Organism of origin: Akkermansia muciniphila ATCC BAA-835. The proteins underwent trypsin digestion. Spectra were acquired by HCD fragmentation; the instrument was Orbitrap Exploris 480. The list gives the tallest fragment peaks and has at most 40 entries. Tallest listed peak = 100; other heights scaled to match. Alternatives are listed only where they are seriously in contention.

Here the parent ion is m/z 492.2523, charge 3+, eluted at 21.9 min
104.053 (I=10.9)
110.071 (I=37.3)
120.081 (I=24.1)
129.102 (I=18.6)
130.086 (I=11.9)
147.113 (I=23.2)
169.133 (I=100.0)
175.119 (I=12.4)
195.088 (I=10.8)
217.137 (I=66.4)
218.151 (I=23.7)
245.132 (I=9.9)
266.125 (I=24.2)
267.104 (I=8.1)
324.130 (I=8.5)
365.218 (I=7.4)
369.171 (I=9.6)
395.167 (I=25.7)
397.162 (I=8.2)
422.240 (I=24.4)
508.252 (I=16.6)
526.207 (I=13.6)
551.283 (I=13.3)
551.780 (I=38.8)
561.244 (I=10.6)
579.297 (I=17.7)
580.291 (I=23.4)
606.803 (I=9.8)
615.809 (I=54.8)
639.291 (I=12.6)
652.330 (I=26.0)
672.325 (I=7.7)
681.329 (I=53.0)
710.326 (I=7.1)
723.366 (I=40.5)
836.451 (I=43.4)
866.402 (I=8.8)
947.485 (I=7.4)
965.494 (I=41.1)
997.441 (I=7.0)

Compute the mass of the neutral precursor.
That works out to 1473.735 Da: (m/z − 1.00728) × 3.

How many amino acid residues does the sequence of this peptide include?
The peptide is 14 residues long.

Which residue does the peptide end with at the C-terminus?
K, that is, lysine.

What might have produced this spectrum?
LMAGHELATEGFAK
Match confidence: secure
Close rivals: nothing close

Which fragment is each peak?
| m/z | ion |
|---|---|
| 147.113 | y1 |
| 218.151 | y2 |
| 365.218 | y3 |
| 422.240 | y4 |
| 551.283 | y5 |
| 652.330 | y6 |
| 723.366 | y7 |
| 836.451 | y8 |
| 965.494 | y9 |
| 551.780 | y10++ |
| 580.291 | y11++ |
| 615.809 | y12++ |
| 681.329 | y13++ |
| 245.132 | b2 |
| 639.291 | b6 |
| 129.102 | y1-H2O |
| 130.086 | y1-NH3 |
| 947.485 | y9-H2O |
| 606.803 | y12-H2O++ |
| 672.325 | y13-H2O++ |
| 217.137 | a2 |
| 195.088 | internal GH |
| 266.125 | internal AGH |
| 324.130 | internal GHE |
| 395.167 | internal AGHE |
| 397.162 | internal MAGH |
| 104.053 | immonium M |
| 110.071 | immonium H |
| 120.081 | immonium F |

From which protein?
Adenylosuccinate lyase (Amuc_1941, B2UNN8), residues 260 to 273.

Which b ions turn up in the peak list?
b2 and b6.